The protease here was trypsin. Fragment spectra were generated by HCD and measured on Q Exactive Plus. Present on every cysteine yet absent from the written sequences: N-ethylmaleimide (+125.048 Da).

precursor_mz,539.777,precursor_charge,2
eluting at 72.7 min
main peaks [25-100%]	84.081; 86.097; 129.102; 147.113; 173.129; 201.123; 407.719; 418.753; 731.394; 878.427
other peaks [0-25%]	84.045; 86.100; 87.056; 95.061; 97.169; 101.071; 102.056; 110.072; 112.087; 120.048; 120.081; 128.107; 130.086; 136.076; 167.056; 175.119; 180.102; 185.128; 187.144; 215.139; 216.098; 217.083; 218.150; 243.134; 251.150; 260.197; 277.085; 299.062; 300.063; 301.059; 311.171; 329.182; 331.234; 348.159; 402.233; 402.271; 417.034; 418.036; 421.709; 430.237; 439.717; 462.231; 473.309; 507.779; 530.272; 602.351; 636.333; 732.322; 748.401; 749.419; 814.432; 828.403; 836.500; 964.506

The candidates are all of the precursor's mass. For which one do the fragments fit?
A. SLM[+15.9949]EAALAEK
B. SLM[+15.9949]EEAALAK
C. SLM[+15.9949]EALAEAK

Choose B, SLM[+15.9949]EEAALAK. Matched ions (b and y): 7 for A, 11 for B and 8 for C.

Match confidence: 0.99
Marked peaks: 84.045 [Imm-E-H2O], 84.081 [Imm-K-NH3], 86.097 [Imm-L/I], 102.056 [Imm-E], 129.102 [y1-H2O], 130.086 [y1-NH3], 147.113 [y1], 173.129 [a2], 185.128 [int(AL)], 201.123 [b2], 218.150 [y2], 277.085 [int(M[+15.9949]E)], 331.234 [y3], 348.159 [b3], 402.271 [y4], 407.719 [y8-CH4SO^2], 439.717 [y8^2], 473.309 [y5], 507.779 [prec-CH4SO^2], 602.351 [y6], 731.394 [y7], 814.432 [y8-CH4SO], 878.427 [y8]